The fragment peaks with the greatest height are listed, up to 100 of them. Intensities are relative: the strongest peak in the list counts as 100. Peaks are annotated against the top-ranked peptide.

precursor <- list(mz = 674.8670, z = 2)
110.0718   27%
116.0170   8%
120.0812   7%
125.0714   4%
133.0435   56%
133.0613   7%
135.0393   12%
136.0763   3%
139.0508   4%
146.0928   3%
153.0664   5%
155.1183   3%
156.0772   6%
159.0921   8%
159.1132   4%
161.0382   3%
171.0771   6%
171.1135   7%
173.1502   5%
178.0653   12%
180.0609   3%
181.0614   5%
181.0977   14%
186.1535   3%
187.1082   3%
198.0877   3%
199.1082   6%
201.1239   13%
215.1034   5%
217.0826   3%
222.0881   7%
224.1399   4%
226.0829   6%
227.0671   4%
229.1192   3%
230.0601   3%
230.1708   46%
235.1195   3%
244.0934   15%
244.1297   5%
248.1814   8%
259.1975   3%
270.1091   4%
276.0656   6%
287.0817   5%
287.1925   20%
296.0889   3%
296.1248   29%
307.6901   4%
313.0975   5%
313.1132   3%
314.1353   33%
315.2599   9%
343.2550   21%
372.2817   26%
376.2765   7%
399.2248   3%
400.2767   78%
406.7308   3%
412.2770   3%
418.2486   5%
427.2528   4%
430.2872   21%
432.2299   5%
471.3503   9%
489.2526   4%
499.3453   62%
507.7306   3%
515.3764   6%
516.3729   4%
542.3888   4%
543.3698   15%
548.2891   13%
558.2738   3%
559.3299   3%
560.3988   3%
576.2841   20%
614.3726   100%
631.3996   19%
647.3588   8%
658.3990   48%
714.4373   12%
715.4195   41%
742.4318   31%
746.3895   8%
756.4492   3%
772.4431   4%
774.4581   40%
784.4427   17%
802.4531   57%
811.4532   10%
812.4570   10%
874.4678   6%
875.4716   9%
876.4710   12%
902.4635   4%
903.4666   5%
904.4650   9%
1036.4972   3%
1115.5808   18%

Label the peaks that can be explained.
133.04 is imm. C(cam) | 159.09 is imm. W | 230.17 is tag ion | 259.20 is a(1) | 287.19 is b(1) | 372.28 is a(2) | 400.28 is b(2) | 471.35 is a(3) | 499.35 is b(3) | 614.37 is b(4) | 715.42 is b(5)

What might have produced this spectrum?
[+229.1629]-GLVN[+0.9840]TC[+57.0215]LWR [almost certain, 98%]

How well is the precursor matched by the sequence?
With a calculated m/z of 674.8659, the error comes to +1.7 ppm.

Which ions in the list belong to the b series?
b1, b2, b3, b4 and b5.

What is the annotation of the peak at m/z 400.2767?
m/z 400.2767: b(2), the first 2 residues (GL), charge 1+.